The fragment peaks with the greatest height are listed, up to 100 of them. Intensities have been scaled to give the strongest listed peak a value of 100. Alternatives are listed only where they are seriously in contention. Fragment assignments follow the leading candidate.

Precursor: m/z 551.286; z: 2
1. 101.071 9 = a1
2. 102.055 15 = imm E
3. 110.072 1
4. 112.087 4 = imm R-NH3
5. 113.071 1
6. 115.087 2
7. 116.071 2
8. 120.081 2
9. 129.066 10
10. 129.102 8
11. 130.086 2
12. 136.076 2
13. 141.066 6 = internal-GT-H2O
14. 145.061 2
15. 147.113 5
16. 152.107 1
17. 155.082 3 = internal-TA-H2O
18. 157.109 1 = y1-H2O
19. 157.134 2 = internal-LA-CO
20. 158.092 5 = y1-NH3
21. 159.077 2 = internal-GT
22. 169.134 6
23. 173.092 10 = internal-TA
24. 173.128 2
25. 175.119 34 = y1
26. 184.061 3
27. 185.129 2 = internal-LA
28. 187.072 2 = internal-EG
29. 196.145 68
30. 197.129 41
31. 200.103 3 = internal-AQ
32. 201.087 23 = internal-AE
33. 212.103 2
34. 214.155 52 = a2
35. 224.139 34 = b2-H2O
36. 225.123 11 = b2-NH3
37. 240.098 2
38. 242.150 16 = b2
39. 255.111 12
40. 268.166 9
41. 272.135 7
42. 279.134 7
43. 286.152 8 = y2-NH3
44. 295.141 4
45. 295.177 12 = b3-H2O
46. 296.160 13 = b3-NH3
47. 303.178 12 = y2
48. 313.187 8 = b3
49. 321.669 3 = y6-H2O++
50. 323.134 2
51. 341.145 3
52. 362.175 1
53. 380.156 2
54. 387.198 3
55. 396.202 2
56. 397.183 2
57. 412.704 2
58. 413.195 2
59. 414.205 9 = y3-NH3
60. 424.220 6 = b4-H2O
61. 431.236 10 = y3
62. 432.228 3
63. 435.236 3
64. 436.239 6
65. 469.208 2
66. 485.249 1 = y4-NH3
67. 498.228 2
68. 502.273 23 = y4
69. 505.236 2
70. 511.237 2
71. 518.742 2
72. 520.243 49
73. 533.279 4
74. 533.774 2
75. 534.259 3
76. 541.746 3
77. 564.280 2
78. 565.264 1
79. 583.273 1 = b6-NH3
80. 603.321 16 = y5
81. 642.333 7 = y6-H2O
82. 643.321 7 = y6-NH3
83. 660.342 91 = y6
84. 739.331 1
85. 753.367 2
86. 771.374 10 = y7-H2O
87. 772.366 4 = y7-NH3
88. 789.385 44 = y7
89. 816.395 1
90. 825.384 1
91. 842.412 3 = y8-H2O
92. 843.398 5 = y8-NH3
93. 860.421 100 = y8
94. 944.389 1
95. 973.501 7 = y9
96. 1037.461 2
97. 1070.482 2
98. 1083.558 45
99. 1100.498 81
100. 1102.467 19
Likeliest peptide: QLAEGTAQQR [firm]
Modifications: none
Formula: C44H76N16O17
Theoretical neutral mass: 1100.5574 Da
Matched intensity: 58%
Observed mass: 1100.557 Da
Residues the ladder does not order: none

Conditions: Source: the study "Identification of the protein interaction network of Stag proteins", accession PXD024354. The sample was taken from Homo sapiens. Proteolytic enzyme: trypsin. The measurements were made on Q Exactive. Note that fragments of known charge are reported as if singly charged.